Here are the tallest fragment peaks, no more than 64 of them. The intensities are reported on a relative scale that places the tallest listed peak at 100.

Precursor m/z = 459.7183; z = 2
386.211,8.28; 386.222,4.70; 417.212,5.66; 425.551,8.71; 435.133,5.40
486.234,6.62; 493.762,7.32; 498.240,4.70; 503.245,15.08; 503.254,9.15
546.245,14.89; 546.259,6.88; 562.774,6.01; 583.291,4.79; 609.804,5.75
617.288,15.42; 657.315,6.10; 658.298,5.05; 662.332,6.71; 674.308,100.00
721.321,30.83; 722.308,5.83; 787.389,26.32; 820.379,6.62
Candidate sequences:
  MLGAC[Carbamidomethyl]PNR, probability 0.99
Modifications: carbamidomethylation on C5
Theoretical neutral mass: 917.4211 Da
Intensity explained: 52%
Order not fixed by the main ion series: P6-R8
Peak annotations:
386.211,8.28 "y3+"; 386.222,4.70 "?"; 417.212,5.66 "?"; 425.551,8.71 "?"; 435.133,5.40 "?"
486.234,6.62 "?"; 493.762,7.32 "?"; 498.240,4.70 "?"; 503.245,15.08 "?"; 503.254,9.15 "?"
546.245,14.89 "y4+"; 546.259,6.88 "?"; 562.774,6.01 "?"; 583.291,4.79 "?"; 609.804,5.75 "?"
617.288,15.42 "y5+"; 657.315,6.10 "?"; 658.298,5.05 "?"; 662.332,6.71 "?"; 674.308,100.00 "y6+"
721.321,30.83 "?"; 722.308,5.83 "?"; 787.389,26.32 "y7+"; 820.379,6.62 "?"

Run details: Digestion was done with trypsin. Acquisition was done on timsTOF HT.